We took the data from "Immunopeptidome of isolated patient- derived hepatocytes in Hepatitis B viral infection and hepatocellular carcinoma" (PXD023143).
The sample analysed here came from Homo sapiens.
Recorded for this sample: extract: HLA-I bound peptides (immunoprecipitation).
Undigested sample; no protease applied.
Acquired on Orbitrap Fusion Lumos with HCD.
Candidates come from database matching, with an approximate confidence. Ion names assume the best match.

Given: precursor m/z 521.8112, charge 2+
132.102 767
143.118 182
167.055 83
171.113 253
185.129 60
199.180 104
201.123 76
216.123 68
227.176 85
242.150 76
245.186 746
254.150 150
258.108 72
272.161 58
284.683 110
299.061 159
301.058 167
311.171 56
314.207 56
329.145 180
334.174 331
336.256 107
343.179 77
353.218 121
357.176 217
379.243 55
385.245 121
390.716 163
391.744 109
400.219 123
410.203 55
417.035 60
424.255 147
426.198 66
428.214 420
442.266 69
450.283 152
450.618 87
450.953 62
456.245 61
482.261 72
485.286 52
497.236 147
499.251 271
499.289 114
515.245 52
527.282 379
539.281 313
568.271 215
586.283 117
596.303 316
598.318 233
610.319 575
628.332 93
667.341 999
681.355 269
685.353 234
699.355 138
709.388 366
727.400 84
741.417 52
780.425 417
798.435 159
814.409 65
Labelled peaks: 132.102 = y_1, 143.118 = a_2, 171.113 = b_2, 201.123 = int SL, 227.176 = y_2-18, 242.150 = b_3, 245.186 = y_2, 254.150 = int ASL-18, 258.108 = int AAD, 272.161 = int ASL, 314.207 = int SLL, 329.145 = int AADA, 357.176 = b_4, 385.245 = int ASLL, 400.219 = a_5, 410.203 = b_5-18, 428.214 = b_5, 499.289 = a_6, 527.282 = b_6, 598.318 = b_7, 667.341 = b_8-18, 685.353 = b_8, 780.425 = b_9-18, 798.435 = b_9
Match: VAADAVASLLI [very high, 99%]
Modified residues: none; Elemental formula: C47H83N11O15; Order not shown by the fragments: V1-A2